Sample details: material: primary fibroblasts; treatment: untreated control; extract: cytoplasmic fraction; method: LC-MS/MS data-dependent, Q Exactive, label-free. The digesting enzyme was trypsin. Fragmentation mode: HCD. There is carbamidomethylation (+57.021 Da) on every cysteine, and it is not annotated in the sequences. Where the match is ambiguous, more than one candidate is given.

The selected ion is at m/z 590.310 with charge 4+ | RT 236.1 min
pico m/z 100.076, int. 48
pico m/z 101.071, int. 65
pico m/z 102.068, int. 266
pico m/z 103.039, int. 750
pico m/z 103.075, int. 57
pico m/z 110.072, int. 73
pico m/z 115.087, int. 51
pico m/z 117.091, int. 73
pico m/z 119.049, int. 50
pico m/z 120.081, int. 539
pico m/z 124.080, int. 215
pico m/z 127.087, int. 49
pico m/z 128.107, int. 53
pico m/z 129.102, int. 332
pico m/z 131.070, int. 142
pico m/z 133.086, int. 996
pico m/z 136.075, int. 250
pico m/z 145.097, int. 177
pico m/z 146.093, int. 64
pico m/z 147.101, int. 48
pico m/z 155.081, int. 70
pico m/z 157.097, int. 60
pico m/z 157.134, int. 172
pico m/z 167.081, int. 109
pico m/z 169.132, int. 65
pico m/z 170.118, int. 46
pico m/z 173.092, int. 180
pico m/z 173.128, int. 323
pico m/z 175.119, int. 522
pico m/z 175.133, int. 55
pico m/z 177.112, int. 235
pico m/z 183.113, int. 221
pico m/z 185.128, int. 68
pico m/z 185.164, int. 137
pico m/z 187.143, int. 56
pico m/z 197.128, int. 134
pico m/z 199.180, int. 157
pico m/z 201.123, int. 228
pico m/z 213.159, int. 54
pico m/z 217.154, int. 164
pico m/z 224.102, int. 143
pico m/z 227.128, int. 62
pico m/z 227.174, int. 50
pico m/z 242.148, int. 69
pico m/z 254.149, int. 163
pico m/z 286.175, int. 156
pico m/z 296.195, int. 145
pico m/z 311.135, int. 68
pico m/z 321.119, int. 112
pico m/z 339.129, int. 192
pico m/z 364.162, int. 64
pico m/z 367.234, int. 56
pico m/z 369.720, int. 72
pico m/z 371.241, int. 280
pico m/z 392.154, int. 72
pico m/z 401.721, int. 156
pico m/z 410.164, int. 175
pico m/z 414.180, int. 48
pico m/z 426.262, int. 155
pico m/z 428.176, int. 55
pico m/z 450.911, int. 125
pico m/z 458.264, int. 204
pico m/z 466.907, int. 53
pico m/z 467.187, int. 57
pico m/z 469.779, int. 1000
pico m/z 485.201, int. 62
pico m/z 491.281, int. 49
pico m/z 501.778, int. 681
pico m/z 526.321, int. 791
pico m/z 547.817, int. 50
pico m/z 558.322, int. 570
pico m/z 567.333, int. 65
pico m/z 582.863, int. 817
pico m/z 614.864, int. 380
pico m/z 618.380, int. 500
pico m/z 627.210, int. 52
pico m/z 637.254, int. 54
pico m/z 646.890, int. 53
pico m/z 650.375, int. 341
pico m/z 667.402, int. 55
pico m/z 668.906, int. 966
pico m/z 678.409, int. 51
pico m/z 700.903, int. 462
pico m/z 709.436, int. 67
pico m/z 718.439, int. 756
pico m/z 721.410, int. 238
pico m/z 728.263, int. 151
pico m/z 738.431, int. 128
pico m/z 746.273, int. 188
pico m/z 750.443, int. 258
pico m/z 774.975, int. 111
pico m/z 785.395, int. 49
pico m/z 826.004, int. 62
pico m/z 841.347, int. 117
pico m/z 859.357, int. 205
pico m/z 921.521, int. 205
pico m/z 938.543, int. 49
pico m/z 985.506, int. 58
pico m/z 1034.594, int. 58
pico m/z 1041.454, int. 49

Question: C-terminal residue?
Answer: That is arginine (R).

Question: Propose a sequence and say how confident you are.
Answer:
  DGPSAGCTIVTALLSLAM[Oxidation]GRPVR, 99%

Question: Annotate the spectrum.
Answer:
| m/z | ion |
|---|---|
| 469.779 | y9-CH4SO^2+ |
| 668.906 | y13-CH4SO^2+ |
| 582.863 | y11-CH4SO^2+ |
| 526.321 | y10-CH4SO^2+ |
| 718.439 | y14-CH4SO^2+ |
| 501.778 | y9^2+ |
| 558.322 | y10^2+ |
| 175.119 | y1 |
| 618.380 | y12-CH4SO^2+ |
| 700.903 | y13^2+ |
| 614.864 | y11^2+ |
| 650.375 | y12^2+ |
| 371.241 | y3 |
| 750.443 | y14^2+ |
| 859.357 | b9 |
| 458.264 | y8^2+ |
| 339.129 | b4-H2O |
| 746.273 | b8 |
| 410.164 | b5-H2O |
| 286.175 | internal-TAL |
| 401.721 | y7^2+ |
| 426.262 | y8-CH4SO^2+ |
| 728.263 | b8-H2O |
| 841.347 | b9-H2O |
| 369.720 | y7-CH4SO^2+ |
| 567.333 | y5-NH3 |
| 485.201 | b6 |
| 985.506 | y9-NH3 |
| 467.187 | b6-H2O |
| 428.176 | b5 |
| 667.402 | y6-CH4SO |
| 627.210 | b7-H2O |
| 785.395 | y7-NH3 |
| 1041.454 | b11-H2O |

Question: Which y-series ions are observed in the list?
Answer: y1, y3, y7, y8, y9, y10, y11, y12, y13 and y14.

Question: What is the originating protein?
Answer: Lon protease homolog, mitochondrial (LONP1, P36776), residues 852 to 874.

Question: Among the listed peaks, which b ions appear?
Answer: b5, b6, b8 and b9.